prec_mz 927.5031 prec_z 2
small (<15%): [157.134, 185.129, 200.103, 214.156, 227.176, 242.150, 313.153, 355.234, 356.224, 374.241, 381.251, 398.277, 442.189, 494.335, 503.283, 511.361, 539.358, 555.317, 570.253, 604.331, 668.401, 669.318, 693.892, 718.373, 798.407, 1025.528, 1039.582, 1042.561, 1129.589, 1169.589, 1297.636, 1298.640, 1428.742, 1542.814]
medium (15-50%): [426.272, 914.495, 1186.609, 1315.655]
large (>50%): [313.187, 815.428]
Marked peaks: y7 = 815.43, b3 = 313.19, y11 = 1186.61, y12 = 1315.66, b4 = 426.27, y8 = 914.50, y13 = 1428.74, internal PNTEQ = 570.25, internal PNTEQV = 669.32, y10 = 1129.59, internal AQ = 200.10, internal LL = 227.18, b5 = 539.36, y7-17 = 798.41, b2 = 185.13, internal QL = 242.15, a4 = 398.28, y3 = 374.24, y5 = 604.33, a5 = 511.36, y12-18 isotope = 1298.64, y4 = 503.28, y9 = 1042.56, y12-18 = 1297.64, internal QLL = 355.23, b6 = 668.40, y9-17 = 1025.53, b10 = 1039.58, internal PNT = 313.15, a2 = 157.13, y6 = 718.37, internal QL-28 = 214.16, y11-17 = 1169.59
Assignment: LAQLLEGSQVPNTEQVK
Certainty: near certain
Monoisotopic mass: 1852.9894 Da
Mass error: +1.2 ppm
Explained intensity: 92%
Source protein: Importin N-terminal domain-containing protein (FUG_LOCUS511625, A0A2H3HRP9)
Protein's organism: Gibberella zeae
Stretches of unproven order: L1-A2, Q15-K17

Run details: Sample from Fusarium graminearum. Conditions of this sample: extract: stress granule-enriched fraction. Peptides were generated by digestion with trypsin. The mass spectrometer used for acquisition was Q Exactive.